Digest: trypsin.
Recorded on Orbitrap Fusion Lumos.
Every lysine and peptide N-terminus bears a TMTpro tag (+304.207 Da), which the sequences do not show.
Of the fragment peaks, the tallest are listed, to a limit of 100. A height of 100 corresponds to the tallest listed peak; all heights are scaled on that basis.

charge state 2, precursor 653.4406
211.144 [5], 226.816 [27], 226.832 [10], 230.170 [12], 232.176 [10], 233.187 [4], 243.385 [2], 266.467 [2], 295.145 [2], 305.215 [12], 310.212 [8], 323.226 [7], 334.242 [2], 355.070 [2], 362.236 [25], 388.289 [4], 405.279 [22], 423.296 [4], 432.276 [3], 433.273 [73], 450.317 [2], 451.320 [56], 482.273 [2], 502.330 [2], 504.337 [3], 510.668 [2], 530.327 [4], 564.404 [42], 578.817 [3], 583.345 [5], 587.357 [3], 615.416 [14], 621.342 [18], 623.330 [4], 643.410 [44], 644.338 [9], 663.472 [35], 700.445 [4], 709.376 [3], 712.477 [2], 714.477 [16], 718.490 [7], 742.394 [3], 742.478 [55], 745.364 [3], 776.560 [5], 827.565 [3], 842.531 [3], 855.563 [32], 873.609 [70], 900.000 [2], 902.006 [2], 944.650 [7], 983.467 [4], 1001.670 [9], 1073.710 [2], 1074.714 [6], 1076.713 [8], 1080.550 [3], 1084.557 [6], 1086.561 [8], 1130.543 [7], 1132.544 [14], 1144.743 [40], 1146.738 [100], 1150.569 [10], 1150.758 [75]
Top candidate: GAPIVIK [0.99]
Modified residues: only the fixed ones; Molecular formula: C49[13C]14H110N10[15N]4O14; Calculated monoisotopic mass: 1304.8677 Da; Precursor error: -0.8 ppm
Fragment ions:
  211.144 internal-PI
  305.215 intact tag
  310.212 internal-PIV
  334.242 a1
  362.236 b1
  405.279 a2
  423.296 internal-PIVI
  433.273 b2
  451.320 y1
  502.330 a3
  530.327 b3
  564.404 y2
  615.416 a4
  643.410 b4
  663.472 y3
  742.478 b5
  776.560 y4
  827.565 a6
  855.563 b6
  873.609 y5
  944.650 y6